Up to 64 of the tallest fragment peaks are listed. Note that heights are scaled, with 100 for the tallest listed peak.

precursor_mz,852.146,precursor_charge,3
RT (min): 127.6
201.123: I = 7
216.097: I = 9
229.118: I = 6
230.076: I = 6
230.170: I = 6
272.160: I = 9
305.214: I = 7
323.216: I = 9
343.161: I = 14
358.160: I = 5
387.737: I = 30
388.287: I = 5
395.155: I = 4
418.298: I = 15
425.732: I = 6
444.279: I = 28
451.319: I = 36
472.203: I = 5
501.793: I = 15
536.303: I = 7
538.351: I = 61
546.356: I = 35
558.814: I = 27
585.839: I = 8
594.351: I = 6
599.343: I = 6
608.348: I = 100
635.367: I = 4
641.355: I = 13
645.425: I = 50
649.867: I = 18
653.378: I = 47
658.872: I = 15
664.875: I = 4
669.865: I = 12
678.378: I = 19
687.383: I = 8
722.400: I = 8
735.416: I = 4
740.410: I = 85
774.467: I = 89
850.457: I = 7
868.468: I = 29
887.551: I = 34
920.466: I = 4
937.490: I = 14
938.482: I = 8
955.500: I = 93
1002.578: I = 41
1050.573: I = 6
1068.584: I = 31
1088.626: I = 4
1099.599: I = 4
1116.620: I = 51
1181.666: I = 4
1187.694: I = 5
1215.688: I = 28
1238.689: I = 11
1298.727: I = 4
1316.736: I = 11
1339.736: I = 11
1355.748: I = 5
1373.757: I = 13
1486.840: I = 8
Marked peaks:
451.319 y1 +K(tmtpro)
538.351 y2 +S
653.378 y3 +D
740.410 y4 +S
868.468 y5 +Q
955.500 y6 +S
1068.584 y7 +L
1181.666 y8 +L
1238.689 y9 +G
1339.736 y10 +T
418.298 b1 +(tmtpro)-L
546.356 b2 +Q
645.425 b3 +V
774.467 b4 +E
887.551 b5 +L
1002.578 b6 +D
1116.620 b7 +N
1215.688 b8 +V
1316.736 b9 +T
1373.757 b10 +G
1486.840 b11 +L
635.367 y3-H2O
722.400 y4-H2O
850.457 y5-H2O
425.732 y5-H2O(2+)
937.490 y6-H2O
938.482 y6-NH3
1050.573 y7-H2O
1099.599 b7-NH3
1298.727 b9-H2O
1355.748 b10-H2O
1088.626 a7
1187.694 a8
201.123 VT internal
216.097 SQ internal
229.118 VE internal
230.076 DN internal
272.160 TGL internal
343.161 LDN internal
358.160 ELD internal
472.203 ELDN internal
305.214 intact tag
Best candidate: (tmtpro)-LQVELDNVTGLLSQSDSK(tmtpro)
Chance of being right: 99%
Could also be: none
Share of listed intensity explained: 73% | Backbone bonds with an ion: 17 of 17 | Source protein: Myosin-9 (MYH9, P35579)

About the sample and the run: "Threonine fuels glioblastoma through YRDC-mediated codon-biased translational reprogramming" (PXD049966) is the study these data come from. This one is from Homo sapiens. The sample: strain: GSC456; material: glioblastoma stem cells; health: glioblastoma; fraction: 04. The digesting enzyme was trypsin. The fragmentation method was HCD, and the measurements were made on Orbitrap Fusion Lumos.